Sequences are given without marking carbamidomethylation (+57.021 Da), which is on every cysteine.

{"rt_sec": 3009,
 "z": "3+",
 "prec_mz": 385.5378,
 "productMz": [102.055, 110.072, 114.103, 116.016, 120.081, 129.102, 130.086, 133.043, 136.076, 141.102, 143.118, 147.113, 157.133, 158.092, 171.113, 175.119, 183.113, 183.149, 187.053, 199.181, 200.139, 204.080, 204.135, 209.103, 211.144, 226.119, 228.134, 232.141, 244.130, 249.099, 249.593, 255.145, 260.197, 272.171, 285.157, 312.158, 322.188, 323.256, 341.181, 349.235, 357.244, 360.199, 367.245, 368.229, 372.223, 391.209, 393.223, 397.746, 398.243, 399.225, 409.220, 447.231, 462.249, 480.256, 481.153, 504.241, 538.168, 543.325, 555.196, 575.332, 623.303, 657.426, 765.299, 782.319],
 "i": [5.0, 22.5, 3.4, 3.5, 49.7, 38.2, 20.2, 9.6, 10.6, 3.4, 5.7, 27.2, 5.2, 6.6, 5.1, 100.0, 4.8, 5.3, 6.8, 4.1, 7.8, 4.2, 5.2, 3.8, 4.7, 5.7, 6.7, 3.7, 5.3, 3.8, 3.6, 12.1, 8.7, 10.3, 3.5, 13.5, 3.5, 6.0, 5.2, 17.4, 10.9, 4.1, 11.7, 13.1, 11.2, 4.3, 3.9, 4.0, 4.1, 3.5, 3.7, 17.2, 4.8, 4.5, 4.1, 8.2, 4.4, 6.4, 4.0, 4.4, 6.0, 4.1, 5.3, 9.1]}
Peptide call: CAEHGINLIK
Chance of being right: 99%
Mods: only the fixed ones | Molecular formula: C49H83N15O15S | Monoisotopic mass: 1153.5914 Da | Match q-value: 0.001 | Protein match: 40S ribosomal protein S12 (DPMN_089879, A0A9D4KXU1) | Residues: 80-89 | Measured neutral mass: 1153.592 Da | Cleavage: one end was not made by the enzyme
What each peak is: 102.055 imm(E) | 110.072 imm(H) | 129.102 y1-H2O+ | 130.086 y1-NH3+ | 133.043 a1+ | 147.113 y1+ | 204.080 a2+ | 249.593 b4++ | 260.197 y2+ | 397.746 y7++ | 555.196 b5+ | 657.426 y6+ | 765.299 b7-NH3+ | 782.319 b7+

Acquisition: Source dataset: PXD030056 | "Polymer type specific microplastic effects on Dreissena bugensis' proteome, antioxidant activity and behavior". The sample derives from Dreissena rostriformis bugensis. The proteins had been digested by trypsin. Source instrument: Q Exactive HF-X.